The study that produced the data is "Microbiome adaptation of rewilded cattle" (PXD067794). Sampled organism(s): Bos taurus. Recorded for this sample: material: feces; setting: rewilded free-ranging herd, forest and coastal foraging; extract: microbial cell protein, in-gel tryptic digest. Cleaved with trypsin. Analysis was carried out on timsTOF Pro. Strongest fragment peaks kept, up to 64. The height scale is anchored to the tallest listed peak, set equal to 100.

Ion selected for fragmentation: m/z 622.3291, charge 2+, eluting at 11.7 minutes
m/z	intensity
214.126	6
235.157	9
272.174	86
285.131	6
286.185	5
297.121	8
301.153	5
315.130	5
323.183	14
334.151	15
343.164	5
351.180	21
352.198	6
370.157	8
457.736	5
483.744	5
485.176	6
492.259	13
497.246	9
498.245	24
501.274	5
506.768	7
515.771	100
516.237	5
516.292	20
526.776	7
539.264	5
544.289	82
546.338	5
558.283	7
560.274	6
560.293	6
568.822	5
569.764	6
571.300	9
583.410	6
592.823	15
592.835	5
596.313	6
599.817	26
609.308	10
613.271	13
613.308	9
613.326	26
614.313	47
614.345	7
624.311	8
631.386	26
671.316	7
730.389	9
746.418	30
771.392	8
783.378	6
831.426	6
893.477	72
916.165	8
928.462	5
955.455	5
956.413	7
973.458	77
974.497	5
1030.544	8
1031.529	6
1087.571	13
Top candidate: [Carbamidomethyl]-VGHFDTLNKR
Reliability: moderate
Precursor neutral mass: 1242.644 Da
Labelled peaks: 286.185 y2-NH3 | 323.183 a3 | 351.180 b3 | 498.245 b4 | 506.768 y8-H2O^2 | 515.771 y8^2 | 544.289 y9^2 | 613.271 b5 | 613.326 parent-H2O^2 | 631.386 y5 | 746.418 y6 | 893.477 y7 | 1030.544 y8 | 1087.571 y9